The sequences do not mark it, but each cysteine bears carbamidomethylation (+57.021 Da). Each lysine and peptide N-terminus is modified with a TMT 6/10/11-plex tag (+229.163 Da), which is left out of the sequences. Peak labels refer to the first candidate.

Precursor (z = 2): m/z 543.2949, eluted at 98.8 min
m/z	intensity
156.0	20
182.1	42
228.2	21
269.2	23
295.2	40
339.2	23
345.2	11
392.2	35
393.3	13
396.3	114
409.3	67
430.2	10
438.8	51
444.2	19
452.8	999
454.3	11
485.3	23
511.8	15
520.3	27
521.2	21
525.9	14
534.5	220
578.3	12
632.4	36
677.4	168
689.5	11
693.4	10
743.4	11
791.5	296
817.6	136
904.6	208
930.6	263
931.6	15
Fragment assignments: y1 182.1, y2 295.2, y3 409.3, b3 578.3, b4 677.4, b5 791.5, b6 904.6, y3-NH3 392.2, p-H2O++ 534.5
ID: YQGVNLY
Estimated probability: 99%
Calculated monoisotopic mass: 1084.5756 Da; Error: -0.3 ppm; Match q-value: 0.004; Neutral mass: 1084.575 Da; Peptide ends: one end was not made by the enzyme; Stretches of unproven order: Y1-G3

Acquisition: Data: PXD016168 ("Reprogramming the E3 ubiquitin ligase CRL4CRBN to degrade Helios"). Source species: Homo sapiens. Sample conditions: run type: fraction series; strain: Jurkat; material: cells; health: T-cell acute lymphoblastic leukemia cell line; time: 4 hours; tmt channels: vehicle (DMSO) x3, ALV1 1 µM, ALV2 1 µM; fraction: 24. The digestion used trypsin. Fragmentation: CID; instrument: Orbitrap Fusion Lumos. Low-resolution MS/MS; allow 0.5 m/z on fragment masses.